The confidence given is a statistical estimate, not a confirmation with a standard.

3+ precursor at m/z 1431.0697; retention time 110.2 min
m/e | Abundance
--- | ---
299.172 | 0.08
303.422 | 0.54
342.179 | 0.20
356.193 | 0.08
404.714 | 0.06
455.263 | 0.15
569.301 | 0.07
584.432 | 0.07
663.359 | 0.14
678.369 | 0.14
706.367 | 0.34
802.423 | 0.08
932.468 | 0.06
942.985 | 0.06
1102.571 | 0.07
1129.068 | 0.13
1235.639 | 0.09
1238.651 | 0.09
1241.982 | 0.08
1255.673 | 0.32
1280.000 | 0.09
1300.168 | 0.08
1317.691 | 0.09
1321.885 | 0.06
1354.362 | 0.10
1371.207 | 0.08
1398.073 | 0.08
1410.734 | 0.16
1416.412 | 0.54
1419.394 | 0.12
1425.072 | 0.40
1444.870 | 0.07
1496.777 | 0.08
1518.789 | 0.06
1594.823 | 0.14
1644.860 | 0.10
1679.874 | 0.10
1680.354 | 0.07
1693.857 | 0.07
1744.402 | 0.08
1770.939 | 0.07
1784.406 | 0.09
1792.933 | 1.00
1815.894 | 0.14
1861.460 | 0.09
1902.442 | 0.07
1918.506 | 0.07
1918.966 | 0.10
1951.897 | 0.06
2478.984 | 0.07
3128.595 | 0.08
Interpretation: not identified

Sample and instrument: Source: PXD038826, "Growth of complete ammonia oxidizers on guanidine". Origin (species): Candidatus Nitrospira inopinata. Cells lysed in urea/thiourea, reduced with DTT, alkylated with iodoacetamide, trypsin digested, desalted on C18 ZipTips; nanoLC-MS on Q Exactive HF, Orbitrap MS 350-1550 m/z at 120,000 resolution. Proteins were digested with trypsin. Instrument and fragmentation method: Q Exactive HF, HCD.